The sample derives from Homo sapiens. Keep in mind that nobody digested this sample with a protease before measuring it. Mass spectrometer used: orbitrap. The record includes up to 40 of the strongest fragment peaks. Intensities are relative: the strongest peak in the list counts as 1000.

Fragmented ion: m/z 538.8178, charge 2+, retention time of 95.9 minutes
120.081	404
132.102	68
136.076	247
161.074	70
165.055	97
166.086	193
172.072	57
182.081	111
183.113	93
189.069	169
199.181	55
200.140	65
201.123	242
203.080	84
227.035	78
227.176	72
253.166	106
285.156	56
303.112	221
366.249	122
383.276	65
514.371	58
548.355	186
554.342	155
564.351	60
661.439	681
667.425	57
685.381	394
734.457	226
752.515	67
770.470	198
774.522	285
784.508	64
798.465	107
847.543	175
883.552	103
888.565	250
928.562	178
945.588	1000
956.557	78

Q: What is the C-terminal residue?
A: Phenylalanine, symbol F.

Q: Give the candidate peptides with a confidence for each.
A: MGNILRLLF
Match confidence: almost certain

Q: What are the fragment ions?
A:
* 166.086 = y1
* 548.355 = y4
* 661.439 = y5
* 774.522 = y6
* 888.565 = y7
* 945.588 = y8
* 189.069 = b2
* 303.112 = b3
* 685.381 = b6
* 798.465 = b7
* 928.562 = y8-NH3
* 161.074 = a2
* 770.470 = a7
* 172.072 = internal-GN
* 199.181 = internal-IL-CO
* 227.176 = internal-IL
* 285.156 = internal-GNI
* 383.276 = internal-ILR
* 120.081 = F immonium

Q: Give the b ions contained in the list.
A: b2, b3, b6 and b7.

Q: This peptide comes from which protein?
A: Platelet-activating factor acetylhydrolase (PLA2G7, Q13093), residues 117 to 125.

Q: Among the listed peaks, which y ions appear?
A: y1, y4, y5, y6, y7 and y8.